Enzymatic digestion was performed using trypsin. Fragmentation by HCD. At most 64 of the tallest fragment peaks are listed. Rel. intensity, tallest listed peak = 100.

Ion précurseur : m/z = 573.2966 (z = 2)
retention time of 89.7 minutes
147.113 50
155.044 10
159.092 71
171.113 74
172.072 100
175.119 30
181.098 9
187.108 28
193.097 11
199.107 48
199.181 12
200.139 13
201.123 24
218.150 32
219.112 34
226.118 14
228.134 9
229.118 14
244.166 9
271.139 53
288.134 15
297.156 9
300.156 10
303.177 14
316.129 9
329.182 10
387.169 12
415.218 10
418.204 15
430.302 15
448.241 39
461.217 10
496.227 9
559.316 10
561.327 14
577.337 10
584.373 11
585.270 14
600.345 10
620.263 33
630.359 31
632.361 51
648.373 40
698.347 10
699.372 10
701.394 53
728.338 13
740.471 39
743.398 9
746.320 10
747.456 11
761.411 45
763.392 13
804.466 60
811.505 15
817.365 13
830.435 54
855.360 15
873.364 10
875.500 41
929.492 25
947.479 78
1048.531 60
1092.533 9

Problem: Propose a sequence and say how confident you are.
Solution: PTWEALTEAK (0.99)

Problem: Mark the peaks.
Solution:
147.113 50 y1
155.044 10 ?
159.092 71 W immonium
171.113 74 a2
172.072 100 ?
175.119 30 ?
181.098 9 b2-H2O
187.108 28 ?
193.097 11 ?
199.107 48 b2
199.181 12 ?
200.139 13 y2-H2O
201.123 24 y2-NH3
218.150 32 y2
219.112 34 ?
226.118 14 ?
228.134 9 ?
229.118 14 ?
244.166 9 ?
271.139 53 ?
288.134 15 ?
297.156 9 ?
300.156 10 ?
303.177 14 ?
316.129 9 ?
329.182 10 y3-H2O
387.169 12 int. WEA
415.218 10 int. EALT
418.204 15 ?
430.302 15 ?
448.241 39 y4
461.217 10 ?
496.227 9 b4-H2O
559.316 10 ?
561.327 14 y5
577.337 10 ?
584.373 11 ?
585.270 14 b5
600.345 10 ?
620.263 33 ?
630.359 31 ?
632.361 51 y6
648.373 40 ?
698.347 10 b6
699.372 10 ?
701.394 53 ?
728.338 13 ?
740.471 39 ?
743.398 9 y7-H2O
746.320 10 ?
747.456 11 ?
761.411 45 y7
763.392 13 ?
804.466 60 ?
811.505 15 ?
817.365 13 ?
830.435 54 ?
855.360 15 ?
873.364 10 ?
875.500 41 ?
929.492 25 ?
947.479 78 y8
1048.531 60 y9
1092.533 9 ?

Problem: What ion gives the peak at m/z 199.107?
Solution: m/z: 199.107 | Ion: b2 | Description: the first 2 residues (PT), charge 1+